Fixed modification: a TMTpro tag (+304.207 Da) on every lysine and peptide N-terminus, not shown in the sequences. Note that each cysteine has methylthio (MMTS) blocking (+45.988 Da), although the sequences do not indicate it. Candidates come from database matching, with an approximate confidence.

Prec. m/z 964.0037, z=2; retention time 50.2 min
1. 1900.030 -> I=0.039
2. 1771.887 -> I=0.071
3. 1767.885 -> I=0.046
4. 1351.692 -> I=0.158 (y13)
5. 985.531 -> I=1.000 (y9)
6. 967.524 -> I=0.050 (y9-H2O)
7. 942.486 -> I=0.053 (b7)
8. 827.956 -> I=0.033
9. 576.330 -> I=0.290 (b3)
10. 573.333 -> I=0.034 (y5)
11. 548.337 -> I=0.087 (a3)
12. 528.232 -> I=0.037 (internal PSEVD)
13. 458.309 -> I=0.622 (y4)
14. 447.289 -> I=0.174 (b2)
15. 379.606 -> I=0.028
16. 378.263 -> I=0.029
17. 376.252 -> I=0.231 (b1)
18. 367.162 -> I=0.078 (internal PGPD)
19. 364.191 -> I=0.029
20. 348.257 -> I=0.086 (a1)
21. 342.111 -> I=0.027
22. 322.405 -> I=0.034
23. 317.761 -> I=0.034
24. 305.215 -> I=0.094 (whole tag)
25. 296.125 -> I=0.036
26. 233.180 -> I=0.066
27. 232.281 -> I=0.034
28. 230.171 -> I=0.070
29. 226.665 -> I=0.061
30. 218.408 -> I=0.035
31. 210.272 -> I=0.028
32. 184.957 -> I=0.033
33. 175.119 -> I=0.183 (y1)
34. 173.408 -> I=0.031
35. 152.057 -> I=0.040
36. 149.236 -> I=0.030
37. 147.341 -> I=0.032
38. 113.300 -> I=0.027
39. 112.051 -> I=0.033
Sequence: AAEPGPDPSEVDGLLR (confidence 90%)
Molecular formula: C77[13C]7H136N20[15N]2O29
Precursor mass error: -4.7 ppm
Cleavages seen: 7 of 15
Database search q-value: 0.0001
Protein: Actin-related protein 2/3 complex subunit 5-like protein (ARPC5L, Q9BPX5)
Protein positions: 34-49
Protein's organism: Homo sapiens
Precursor neutral mass: 1925.993 Da
Residues the ladder does not order: P4-D7, P8-V11, G13-L15

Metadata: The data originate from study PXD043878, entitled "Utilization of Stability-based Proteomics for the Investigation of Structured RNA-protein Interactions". Source organism: Homo sapiens. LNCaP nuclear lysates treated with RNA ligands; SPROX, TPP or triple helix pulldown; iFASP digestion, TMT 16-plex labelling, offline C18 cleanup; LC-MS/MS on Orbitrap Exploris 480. The digest was prepared with trypsin. The instrument in this experiment was Orbitrap Exploris 480; ions were fragmented by HCD.